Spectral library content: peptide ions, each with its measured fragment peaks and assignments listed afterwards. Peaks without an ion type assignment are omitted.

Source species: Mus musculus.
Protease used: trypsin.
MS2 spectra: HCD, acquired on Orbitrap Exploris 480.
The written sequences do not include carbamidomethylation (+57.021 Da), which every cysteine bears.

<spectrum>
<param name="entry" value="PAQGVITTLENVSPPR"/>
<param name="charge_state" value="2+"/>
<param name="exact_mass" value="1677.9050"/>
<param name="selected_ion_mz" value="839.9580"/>
<mzs>141.102 169.097 175.119 285.155 297.155 352.199 354.178 369.224 425.251 453.245 456.257 669.369 798.408 911.496 1012.541 1113.589 1226.674 1325.748 1382.765</mzs>
<intensities>16.72 18.25 34.67 13.48 35.64 11.55 37.15 26.64 25.36 32.23 17.47 15.81 21.08 21.43 33.94 86.26 100.00 15.15 45.96</intensities>
<ion>"a2" "b2" "y1" "internal QGV" "b3" "y3-NH3" "b4" "y3" "a5" "b5" "y4" "y6" "y7" "y8" "y9" "y10" "y11" "y12" "y13"</ion>
</spectrum>
Confidence: 0.99

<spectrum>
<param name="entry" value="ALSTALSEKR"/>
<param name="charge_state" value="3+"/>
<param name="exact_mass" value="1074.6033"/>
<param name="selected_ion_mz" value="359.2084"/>
<mzs>157.133 175.119 185.128 303.213 316.692 352.207 519.287 632.375 703.409</mzs>
<intensities>100.00 62.43 17.80 43.85 14.81 11.66 79.05 55.10 65.40</intensities>
<ion>"a2" "y1" "b2" "y2" "y5(2+)" "y6(2+)" "y4" "y5" "y6"</ion>
</spectrum>
Confidence: 0.99

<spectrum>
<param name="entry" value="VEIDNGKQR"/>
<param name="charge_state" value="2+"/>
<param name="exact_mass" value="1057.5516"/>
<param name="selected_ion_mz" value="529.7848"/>
<mzs>175.119 201.123 229.118 415.727 602.339 717.363 830.446 959.488</mzs>
<intensities>100.00 44.48 52.74 17.14 40.20 62.70 62.06 20.49</intensities>
<ion>"y1" "a2" "b2" "y7(2+)" "y5" "y6" "y7" "y8"</ion>
</spectrum>
Confidence: 0.99